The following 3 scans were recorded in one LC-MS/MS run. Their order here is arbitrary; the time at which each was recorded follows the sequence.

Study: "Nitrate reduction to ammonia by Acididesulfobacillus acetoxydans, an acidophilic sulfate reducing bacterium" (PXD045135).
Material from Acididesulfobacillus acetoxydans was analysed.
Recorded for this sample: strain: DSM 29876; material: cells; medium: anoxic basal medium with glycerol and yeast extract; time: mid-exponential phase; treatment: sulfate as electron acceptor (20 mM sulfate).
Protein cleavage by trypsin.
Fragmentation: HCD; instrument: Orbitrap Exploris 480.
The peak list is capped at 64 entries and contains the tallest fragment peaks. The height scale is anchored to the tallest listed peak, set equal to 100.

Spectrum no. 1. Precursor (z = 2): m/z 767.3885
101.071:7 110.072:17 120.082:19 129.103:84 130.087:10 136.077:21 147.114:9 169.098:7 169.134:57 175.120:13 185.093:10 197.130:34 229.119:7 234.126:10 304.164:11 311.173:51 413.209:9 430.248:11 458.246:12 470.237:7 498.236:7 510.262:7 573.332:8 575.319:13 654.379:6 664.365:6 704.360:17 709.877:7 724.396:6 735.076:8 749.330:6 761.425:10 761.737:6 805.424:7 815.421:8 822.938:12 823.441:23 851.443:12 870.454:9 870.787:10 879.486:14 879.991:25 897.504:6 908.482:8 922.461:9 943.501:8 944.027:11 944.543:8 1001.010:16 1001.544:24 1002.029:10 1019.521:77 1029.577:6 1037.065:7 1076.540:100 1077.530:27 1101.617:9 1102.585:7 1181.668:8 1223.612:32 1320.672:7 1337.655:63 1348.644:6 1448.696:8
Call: PVNFGPAFEGETIR, probability 99%
Fragment ions:
- 120.082: immonium F
- 169.098: int. PA
- 169.134: a_2
- 175.120: y_1
- 197.130: b_2
- 311.173: b_3
- 430.248: a_4
- 458.246: b_4
- 498.236: b_5-NH3
- 510.262: y_9++
- 575.319: y_5
- 704.360: y_6
- 922.461: y_8
- 1019.521: y_9
- 1076.540: y_10
- 1223.612: y_11
- 1337.655: y_12
Eluted at 40.1 min

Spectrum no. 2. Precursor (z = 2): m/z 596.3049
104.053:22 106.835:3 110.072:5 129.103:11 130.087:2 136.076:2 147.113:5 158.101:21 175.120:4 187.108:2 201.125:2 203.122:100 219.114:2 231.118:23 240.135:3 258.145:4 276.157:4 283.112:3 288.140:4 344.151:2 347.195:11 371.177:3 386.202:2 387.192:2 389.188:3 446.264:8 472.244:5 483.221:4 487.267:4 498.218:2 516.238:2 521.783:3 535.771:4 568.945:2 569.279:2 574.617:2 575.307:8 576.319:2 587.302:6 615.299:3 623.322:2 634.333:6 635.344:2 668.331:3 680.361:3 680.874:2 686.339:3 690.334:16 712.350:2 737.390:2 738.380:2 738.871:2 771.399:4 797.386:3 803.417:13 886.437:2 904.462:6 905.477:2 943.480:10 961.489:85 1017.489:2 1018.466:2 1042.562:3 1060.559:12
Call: MVGTIDEVAEK, probability 99%
Fragment ions:
- 104.053: immonium M
- 129.103: y_1-H2O
- 130.087: y_1-NH3
- 147.113: y_1
- 203.122: a_2
- 231.118: b_2
- 258.145: y_2-H2O
- 276.157: y_2
- 288.140: b_3
- 347.195: y_3
- 371.177: b_4-H2O
- 387.192: int. GTID
- 389.188: b_4
- 446.264: y_4
- 472.244: y_9-H2O++
- 521.783: y_10-H2O++
- 575.307: y_5
- 587.302: precursor-H2O++
- 690.334: y_6
- 803.417: y_7
- 904.462: y_8
- 943.480: y_9-H2O
- 961.489: y_9
- 1060.559: y_10
Eluted at 16.6 min

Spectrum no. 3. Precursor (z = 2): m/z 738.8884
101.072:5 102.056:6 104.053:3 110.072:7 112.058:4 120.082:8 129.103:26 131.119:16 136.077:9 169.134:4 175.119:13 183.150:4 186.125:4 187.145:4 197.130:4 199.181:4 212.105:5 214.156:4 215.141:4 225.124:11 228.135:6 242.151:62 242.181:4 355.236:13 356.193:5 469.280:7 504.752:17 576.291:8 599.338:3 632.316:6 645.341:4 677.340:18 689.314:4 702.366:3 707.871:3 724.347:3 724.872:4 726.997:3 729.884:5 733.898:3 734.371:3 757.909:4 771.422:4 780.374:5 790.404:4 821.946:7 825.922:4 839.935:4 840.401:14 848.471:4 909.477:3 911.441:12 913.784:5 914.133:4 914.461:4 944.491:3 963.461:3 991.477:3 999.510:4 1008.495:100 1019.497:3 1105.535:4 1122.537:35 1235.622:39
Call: LQLNPAYTGTWGR, probability 99%
Fragment ions:
- 101.072: immonium Q
- 136.077: immonium Y
- 175.119: y_1
- 212.105: int. NP
- 214.156: a_2
- 225.124: b_2-NH3
- 228.135: int. LN
- 242.151: b_2
- 355.236: b_3
- 356.193: int. QLN
- 469.280: b_4
- 504.752: y_9++
- 576.291: y_5
- 677.340: y_6
- 729.884: precursor-H2O++
- 840.401: y_7
- 911.441: y_8
- 991.477: y_9-NH3
- 1008.495: y_9
- 1122.537: y_10
- 1235.622: y_11
Eluted at 27.6 min